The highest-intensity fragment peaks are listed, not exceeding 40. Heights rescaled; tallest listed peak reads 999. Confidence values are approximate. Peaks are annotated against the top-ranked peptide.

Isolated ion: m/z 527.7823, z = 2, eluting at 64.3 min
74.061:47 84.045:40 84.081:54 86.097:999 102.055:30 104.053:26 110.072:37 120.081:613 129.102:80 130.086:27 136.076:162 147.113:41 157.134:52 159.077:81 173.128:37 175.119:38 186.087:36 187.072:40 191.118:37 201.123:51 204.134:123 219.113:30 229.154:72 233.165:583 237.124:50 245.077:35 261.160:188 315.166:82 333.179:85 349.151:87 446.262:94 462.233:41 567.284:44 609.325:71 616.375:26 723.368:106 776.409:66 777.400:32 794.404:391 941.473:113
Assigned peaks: 147.113: y1, 204.134: y2, 333.179: y3, 446.262: y4, 609.325: y5, 723.368: y6, 794.404: y7, 941.473: y8, 261.160: b2, 129.102: y1-H2O, 130.086: y1-NH3, 315.166: y3-H2O, 462.233: y8-H2O(2+), 233.165: a2, 159.077: int EG-CO, 186.087: int AN, 187.072: int EG, 191.118: int FA-CO, 219.113: int FA, 349.151: int ANY, 84.045: imm. E-H2O, 84.081: imm. K-NH3, 86.097: imm. L/I, 102.055: imm. E, 120.081: imm. F, 136.076: imm. Y
Possible identities:
1) LFANYLEGK (confidence 99%)
Modifications: none | Elemental formula: C50H75N11O14 | Error: +0.5 ppm | Share of listed intensity explained: 87% | Bond coverage: 8 of 8 | Source protein: Ribosomal protein P1B (GL50803_0017337, A8BKF1) | Residues: 45-53 | Taxon: Giardia intestinalis | Neutral mass: 1053.550 Da

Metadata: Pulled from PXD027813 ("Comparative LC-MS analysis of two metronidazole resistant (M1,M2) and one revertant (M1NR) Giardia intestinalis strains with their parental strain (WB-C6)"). The sample under study is from Giardia lamblia ATCC 50803. Experimental condition: material: trophozoite cells; medium: TYI-S-33; strain: WB-C6; genotype: parental, metronidazole sensitive. Peptides were generated by digestion with trypsin. Setup: Q Exactive Plus, HCD.